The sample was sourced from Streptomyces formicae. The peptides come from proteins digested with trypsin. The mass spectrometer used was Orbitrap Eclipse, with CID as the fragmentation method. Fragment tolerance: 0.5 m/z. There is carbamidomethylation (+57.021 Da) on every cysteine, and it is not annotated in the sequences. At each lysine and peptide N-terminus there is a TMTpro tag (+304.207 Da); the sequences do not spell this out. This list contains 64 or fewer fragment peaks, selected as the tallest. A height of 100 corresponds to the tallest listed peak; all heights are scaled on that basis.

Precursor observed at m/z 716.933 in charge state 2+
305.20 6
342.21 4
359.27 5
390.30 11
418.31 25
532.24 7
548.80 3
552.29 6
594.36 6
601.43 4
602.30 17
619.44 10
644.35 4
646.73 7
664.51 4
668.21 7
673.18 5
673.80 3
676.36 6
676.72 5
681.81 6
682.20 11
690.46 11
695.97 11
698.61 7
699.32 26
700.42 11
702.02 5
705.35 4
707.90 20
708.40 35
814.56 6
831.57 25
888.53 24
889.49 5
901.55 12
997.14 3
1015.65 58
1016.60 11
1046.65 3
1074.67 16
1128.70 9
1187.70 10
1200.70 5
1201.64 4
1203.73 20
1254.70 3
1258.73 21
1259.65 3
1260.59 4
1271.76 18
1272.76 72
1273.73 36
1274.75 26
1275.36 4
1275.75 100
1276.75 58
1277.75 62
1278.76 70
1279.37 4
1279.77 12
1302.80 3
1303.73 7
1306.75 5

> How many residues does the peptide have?
Its length is 10 residues.

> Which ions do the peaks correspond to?
359.27 = y3 | 901.55 = y8 | 1015.65 = y9 | 418.31 = b1 | 532.24 = b2 | 619.44 = b3 | 831.57 = b5 | 888.53 = b6 | 1074.67 = b7 | 1187.70 = b8 | 1258.73 = b9 | 342.21 = y3-17 | 601.43 = b3-18 | 390.30 = a1 | 690.46 = a4 | 1046.65 = a7 | 602.30 = y5 or b3-17 | 708.40 = prec-18(2+) | 889.49 = b6 iso1 | 1016.60 = y9 iso1 | 1259.65 = b9 iso1

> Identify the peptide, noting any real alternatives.
1) LNSVIGWLAR (prob. 99%)